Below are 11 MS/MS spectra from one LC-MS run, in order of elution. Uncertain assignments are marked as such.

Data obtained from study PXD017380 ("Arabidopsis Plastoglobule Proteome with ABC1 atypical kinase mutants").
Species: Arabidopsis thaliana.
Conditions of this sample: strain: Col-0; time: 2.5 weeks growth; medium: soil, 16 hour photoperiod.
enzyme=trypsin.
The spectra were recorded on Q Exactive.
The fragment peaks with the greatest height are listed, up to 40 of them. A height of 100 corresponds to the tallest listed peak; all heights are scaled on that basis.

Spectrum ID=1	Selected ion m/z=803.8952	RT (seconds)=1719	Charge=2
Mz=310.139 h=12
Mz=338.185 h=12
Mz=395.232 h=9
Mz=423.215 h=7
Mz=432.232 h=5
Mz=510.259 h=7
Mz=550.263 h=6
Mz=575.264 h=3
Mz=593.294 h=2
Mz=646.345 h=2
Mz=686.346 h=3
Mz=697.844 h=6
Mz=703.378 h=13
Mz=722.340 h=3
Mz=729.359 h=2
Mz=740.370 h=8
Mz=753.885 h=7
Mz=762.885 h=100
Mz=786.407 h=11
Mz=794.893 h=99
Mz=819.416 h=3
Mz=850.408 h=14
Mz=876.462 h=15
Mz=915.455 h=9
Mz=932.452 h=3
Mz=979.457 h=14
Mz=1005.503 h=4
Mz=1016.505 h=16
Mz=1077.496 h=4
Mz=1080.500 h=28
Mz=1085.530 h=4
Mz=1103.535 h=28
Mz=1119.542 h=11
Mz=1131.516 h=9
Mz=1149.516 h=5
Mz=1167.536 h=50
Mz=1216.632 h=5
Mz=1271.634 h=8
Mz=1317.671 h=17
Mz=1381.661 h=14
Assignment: QPTLSTEM(ox)GTLQER, confident, 99%
Calculated mass: 1605.7668 Da
Precursor mass error: +5.6 ppm
Bonds covered: 7 of 13
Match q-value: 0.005
Protein match: ATP synthase subunit beta, chloroplastic (atpB, P19366)
Order taken from the database: Q1-P2, T3-L4, T10-R14
Explained peaks:
ion	m/z
b3-NH3	310.139
b5-NH3	510.259
y10-H2O 2+	575.264
y5	646.345
y6-NH3	686.346
y6	703.378
y7-CH4SO	786.407
p-H2O 2+	794.893
y7	850.408
y8-CH4SO	915.455
y8	979.457
y9-CH4SO	1016.505
y9	1080.500
y10-CH4SO	1103.535
y10-H2O	1149.516
y10	1167.536
y12-CH4SO	1317.671
y12	1381.661

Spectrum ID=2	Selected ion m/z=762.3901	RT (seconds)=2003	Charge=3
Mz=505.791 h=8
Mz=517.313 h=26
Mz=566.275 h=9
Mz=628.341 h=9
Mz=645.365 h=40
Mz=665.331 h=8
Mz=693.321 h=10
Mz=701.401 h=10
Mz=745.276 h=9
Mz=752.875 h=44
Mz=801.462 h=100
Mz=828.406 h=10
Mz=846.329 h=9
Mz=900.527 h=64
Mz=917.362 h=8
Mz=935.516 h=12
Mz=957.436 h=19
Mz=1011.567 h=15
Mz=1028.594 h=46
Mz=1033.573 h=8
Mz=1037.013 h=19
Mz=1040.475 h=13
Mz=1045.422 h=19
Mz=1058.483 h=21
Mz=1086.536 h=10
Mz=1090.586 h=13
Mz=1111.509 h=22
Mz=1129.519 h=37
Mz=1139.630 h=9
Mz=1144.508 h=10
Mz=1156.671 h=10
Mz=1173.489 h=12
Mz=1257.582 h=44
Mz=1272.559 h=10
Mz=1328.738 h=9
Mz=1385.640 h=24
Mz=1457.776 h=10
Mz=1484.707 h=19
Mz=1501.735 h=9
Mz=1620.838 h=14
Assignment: IVGEEHYETAQQVK(fo)QTLQR, probable, 90%
Calculated mass: 2284.1448 Da
Precursor mass error: +1.6 ppm
Bonds covered: 12 of 18
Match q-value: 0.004
Protein match: ATP synthase subunit beta, chloroplastic (atpB, P19366)
Order taken from the database: G3-H6, T16-R19
Explained peaks:
ion	m/z
y8-H2O 2+	505.791
y4	517.313
y5-NH3	628.341
y5	645.365
b6	665.331
b12 2+	693.321
y6	801.462
y7	900.527
b8	957.436
y8-NH3	1011.567
y8	1028.594
y17 2+	1037.013
b9-H2O	1040.475
b9	1058.483
y18 2+	1086.536
b10-H2O	1111.509
b10	1129.519
y9-NH3	1139.630
b11	1257.582
y11	1328.738
b12	1385.640
y12	1457.776
b13	1484.707
y13	1620.838

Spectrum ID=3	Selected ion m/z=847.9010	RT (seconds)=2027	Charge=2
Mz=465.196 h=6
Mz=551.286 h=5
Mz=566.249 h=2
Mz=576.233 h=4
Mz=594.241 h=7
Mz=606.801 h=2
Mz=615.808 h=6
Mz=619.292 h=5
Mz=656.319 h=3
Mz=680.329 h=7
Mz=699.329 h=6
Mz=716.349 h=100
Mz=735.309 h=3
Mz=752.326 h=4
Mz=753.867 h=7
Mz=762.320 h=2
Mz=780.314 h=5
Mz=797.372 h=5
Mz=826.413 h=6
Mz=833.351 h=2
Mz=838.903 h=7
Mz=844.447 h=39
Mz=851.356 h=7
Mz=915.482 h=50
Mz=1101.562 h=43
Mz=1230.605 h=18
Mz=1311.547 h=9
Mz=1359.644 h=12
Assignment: TSFEEWAKP(ox)GHFSR, possible, 50%; TSFEEWAKPGH(ox)FSR, unlikely, 20%; none of these, unlikely, 30%
Localization is not certain.
Explained peaks (first sequence):
ion	m/z
b4	465.196
y9 2+	551.286
a5	566.249
b5-H2O	576.233
b5	594.241
y10-H2O 2+	606.801
y10 2+	615.808
y11 2+	680.329
y6-NH3	699.329
y6	716.349
b13-NH3 2+	752.326
y12 2+	753.867
b6-H2O	762.320
b6	780.314
y13 2+	797.372
b7-H2O	833.351
p-H2O 2+	838.903
y7	844.447
b7	851.356
y8	915.482
y9	1101.562
y10	1230.605
y11	1359.644

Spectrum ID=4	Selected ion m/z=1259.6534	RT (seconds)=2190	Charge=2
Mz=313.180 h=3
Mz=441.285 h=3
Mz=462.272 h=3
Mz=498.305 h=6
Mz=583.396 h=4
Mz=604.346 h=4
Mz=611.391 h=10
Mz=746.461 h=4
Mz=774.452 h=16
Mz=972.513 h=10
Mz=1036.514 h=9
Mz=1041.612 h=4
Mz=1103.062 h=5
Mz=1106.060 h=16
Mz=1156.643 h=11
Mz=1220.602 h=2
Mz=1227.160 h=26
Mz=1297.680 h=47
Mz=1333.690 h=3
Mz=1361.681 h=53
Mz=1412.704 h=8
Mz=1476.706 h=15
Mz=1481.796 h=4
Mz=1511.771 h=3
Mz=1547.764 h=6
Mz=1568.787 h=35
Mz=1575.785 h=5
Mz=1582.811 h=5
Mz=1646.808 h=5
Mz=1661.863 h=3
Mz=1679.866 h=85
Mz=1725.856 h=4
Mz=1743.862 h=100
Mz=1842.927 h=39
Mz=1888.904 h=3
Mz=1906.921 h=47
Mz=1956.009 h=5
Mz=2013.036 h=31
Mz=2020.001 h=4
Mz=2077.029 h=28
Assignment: GLAAKGIYPAVDPLDSTSTM(ox)LQPR via the M+1 peak, probable, 85%; none of these, unlikely, 15%
Calculated mass: 2516.2945 Da
Bonds covered: 10 of 23
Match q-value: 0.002
Protein match: ATP synthase subunit beta, chloroplastic (atpB, P19366)
Order taken from the database: G1-A4, P13-D15, S16-R24
Explained peaks:
ion	m/z
b5	441.285
int KGIY	462.272
b6	498.305
a7	583.396
b7	611.391
a8	746.461
b8	774.452
y9-CH4SO	972.513
y9	1036.514
b11	1041.612
y20 2+	1103.062
b12	1156.643
p-CH4SO 2+	1227.160
y12-CH4SO	1297.680
y12	1361.681
y13-CH4SO	1412.704
y13	1476.706
b15	1481.796
y14-CH4SO	1511.771
y14	1575.785
y15-CH4SO	1582.811
y15	1646.808
y16-CH4SO	1679.866
y16-H2O	1725.856
y16	1743.862
y17-CH4SO	1842.927
y17-H2O	1888.904
y17	1906.921
y18-CH4SO	1956.009
y19-CH4SO	2013.036
y18	2020.001
y19	2077.029

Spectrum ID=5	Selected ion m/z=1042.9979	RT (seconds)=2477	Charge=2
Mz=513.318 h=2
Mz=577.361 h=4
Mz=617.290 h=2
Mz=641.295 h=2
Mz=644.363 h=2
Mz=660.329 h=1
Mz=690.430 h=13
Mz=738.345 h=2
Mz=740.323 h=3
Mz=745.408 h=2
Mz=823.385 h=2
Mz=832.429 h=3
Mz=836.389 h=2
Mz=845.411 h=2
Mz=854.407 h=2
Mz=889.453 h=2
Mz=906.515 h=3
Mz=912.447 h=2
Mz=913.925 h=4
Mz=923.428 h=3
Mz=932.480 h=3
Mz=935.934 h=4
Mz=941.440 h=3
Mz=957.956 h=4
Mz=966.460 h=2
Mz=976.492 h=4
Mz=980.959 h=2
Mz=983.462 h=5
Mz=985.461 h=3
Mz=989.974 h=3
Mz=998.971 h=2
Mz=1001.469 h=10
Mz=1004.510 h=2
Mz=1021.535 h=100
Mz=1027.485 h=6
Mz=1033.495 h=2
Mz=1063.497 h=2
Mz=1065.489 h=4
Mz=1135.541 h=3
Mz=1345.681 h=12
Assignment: GIYPAVDPLDSTSTMLQPR with an aluminium ion in place of three protons (+23.958 Da) (unlocalised), possible, 40%; none of these, possible, 60%
Explained peaks:
ion	m/z
y4	513.318
y5	644.363
b7	740.323
y6	745.408
y7	832.429
y17 2+	957.956
b10	1065.489
y10	1135.541
y12	1345.681

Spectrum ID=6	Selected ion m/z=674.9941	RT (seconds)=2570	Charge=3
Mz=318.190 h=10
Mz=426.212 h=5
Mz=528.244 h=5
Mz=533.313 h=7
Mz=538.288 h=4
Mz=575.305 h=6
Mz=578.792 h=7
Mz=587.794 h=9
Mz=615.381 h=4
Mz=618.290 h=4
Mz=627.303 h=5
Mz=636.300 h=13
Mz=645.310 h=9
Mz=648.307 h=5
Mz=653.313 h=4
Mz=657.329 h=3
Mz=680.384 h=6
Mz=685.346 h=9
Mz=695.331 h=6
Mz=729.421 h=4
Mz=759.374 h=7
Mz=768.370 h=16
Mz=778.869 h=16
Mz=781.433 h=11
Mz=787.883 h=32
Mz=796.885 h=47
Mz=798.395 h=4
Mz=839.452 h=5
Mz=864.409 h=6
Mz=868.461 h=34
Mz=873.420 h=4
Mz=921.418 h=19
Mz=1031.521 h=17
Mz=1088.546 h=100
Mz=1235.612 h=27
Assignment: ESTLGFVDLLRDDYVEK + an aluminium ion in place of three protons (+23.958 Da) (site open), possible, 40%; none of these, possible, 60%
Explained peaks:
ion	m/z
y4	538.288
y9-H2O 2+	578.792
y9 2+	587.794
y5-NH3	636.300
y10 2+	645.310
y5	653.313
y12-H2O 2+	759.374
y12 2+	768.370
y13-H2O 2+	787.883
y13 2+	796.885

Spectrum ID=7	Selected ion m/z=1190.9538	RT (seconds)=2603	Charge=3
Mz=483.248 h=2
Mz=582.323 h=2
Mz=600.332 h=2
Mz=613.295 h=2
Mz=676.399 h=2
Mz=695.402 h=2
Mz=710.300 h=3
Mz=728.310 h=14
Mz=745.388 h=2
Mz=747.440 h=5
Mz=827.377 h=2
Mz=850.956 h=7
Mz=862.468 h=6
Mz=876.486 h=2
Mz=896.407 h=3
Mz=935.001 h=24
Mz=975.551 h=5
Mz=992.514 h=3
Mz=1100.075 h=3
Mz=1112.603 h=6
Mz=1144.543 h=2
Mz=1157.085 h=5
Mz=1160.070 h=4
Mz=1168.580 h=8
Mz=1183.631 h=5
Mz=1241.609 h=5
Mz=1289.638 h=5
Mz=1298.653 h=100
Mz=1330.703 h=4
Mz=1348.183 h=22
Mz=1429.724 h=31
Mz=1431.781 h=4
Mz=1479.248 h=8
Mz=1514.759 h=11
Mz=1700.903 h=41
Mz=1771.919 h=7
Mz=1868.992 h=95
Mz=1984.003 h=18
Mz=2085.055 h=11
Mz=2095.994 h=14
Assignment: ITSIQAVYVPADDLTDPAPATTFAHLDATTVLSR, confident, 99%
Calculated mass: 3569.8253 Da
Precursor mass error: +4.0 ppm
Bonds covered: 19 of 33
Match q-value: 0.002
Protein match: ATP synthase subunit beta, chloroplastic (atpB, P19366)
Order taken from the database: I1-Q5, P10-D12, D13-L14, P19-T21, T29-R34
Explained peaks:
ion	m/z
y6	676.399
b7-H2O	695.402
y7	747.440
y16 2+	850.956
y8	862.468
b8	876.486
y18 2+	935.001
b9	975.551
y19 2+	992.514
y10	1112.603
y22 2+	1157.085
y11	1183.631
y24-NH3 2+	1241.609
b25-H2O 2+	1289.638
b25 2+	1298.653
y12	1330.703
y26 2+	1348.183
y27 2+	1429.724
y13	1431.781
y28 2+	1479.248
y29 2+	1514.759
y16	1700.903
y17	1771.919
y18	1868.992
y19	1984.003
y20	2085.055

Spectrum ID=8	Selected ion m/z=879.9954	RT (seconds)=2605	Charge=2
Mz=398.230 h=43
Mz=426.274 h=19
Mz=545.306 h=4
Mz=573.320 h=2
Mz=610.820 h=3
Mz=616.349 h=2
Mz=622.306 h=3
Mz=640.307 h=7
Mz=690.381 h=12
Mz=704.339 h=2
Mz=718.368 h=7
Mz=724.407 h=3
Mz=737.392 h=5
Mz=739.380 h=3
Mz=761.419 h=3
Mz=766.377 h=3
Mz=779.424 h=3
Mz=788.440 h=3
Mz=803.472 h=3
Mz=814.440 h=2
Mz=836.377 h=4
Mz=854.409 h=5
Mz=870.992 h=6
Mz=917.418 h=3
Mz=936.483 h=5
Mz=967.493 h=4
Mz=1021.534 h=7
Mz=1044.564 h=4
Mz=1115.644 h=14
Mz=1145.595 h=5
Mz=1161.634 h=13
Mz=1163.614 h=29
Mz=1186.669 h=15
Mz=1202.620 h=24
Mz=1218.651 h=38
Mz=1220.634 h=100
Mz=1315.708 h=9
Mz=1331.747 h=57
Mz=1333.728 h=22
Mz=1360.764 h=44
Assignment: IAQIIGPVLDVAFPPGK with an aluminium ion in place of three protons (+23.958 Da) (unlocalised), probable, 90%
Protein match: ATP synthase subunit beta, chloroplastic (atpB, P19366)
Explained peaks:
ion	m/z
b4	426.274
y5	545.306
y12 2+	610.820
y6	616.349
y15-NH3 2+	779.424
y16-H2O 2+	814.440
y8	854.409
p-H2O 2+	870.992
y9	967.493
b10	1044.564
y11-H2O	1145.595
y11	1163.614
y12-H2O	1202.620
y12	1220.634
y13-H2O	1315.708
y13	1333.728

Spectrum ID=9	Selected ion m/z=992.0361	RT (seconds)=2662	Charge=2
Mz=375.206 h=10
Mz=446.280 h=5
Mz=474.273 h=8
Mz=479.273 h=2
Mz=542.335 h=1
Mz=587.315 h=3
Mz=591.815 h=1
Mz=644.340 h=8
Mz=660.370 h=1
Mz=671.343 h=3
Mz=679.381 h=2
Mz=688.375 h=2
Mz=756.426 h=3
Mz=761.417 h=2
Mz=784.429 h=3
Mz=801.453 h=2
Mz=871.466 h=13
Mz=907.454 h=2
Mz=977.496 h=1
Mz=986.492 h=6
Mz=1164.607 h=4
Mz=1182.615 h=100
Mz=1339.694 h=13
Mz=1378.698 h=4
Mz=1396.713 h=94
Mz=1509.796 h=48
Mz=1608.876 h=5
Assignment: IFNVLGE(me)PIDNLGPVDTR, unlikely, 35%; none of these, likely, 65%
Explained peaks:
ion	m/z
b3	375.206
a4	446.280
b4	474.273
y5	587.315
y6	644.340
y8	871.466
y9	986.492
y12	1339.694
y13-H2O	1378.698
y13	1396.713
y14	1509.796
y15	1608.876

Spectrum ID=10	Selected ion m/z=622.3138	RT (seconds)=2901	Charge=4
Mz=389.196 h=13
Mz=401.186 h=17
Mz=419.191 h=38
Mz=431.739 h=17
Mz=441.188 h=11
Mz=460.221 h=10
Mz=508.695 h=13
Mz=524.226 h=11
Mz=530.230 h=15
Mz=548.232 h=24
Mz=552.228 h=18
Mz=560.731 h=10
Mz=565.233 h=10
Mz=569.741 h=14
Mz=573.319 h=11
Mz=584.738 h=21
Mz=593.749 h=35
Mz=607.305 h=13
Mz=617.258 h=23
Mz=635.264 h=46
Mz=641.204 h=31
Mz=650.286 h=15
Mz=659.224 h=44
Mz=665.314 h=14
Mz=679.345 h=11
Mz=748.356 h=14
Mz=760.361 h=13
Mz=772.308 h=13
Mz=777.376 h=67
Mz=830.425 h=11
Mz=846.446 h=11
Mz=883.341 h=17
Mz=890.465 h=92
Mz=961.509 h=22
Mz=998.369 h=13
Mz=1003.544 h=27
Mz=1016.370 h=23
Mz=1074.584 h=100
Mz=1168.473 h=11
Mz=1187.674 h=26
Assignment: YKELQDIIAILGLDELSEEDR plus an aluminium ion in place of three protons (+23.958 Da), site not determined, probable, 90%
Protein match: ATP synthase subunit beta, chloroplastic (atpB, P19366)
Explained peaks:
ion	m/z
b6 2+	389.196
y3	419.191
y8 2+	508.695
y4-H2O	530.230
y4	548.232
y9 2+	565.233
y10-H2O 2+	584.738
y10 2+	593.749
y5-H2O	617.258
y5	635.264
y11 2+	650.286
y6	748.356
b6-NH3	760.361
b6	777.376
y7-H2O	883.341
b7	890.465
b17-NH3 2+	961.509
y8-H2O	998.369
b8	1003.544
y8	1016.370
b9	1074.584
y10-H2O	1168.473
b10	1187.674

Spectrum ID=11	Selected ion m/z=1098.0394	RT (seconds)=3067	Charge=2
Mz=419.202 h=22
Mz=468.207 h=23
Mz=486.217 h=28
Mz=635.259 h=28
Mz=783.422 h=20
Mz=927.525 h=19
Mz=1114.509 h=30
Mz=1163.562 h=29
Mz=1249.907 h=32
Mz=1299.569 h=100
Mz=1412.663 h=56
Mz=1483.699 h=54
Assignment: ELQDIIAILGLDELSEEDR + an aluminium ion in place of three protons (+23.958 Da) (site open), possible, 40%; none of these, possible, 60%
Explained peaks:
ion	m/z
b4-H2O	468.207
b4	486.217
y5	635.259
b7	783.422
y11	1299.569
y12	1412.663
y13	1483.699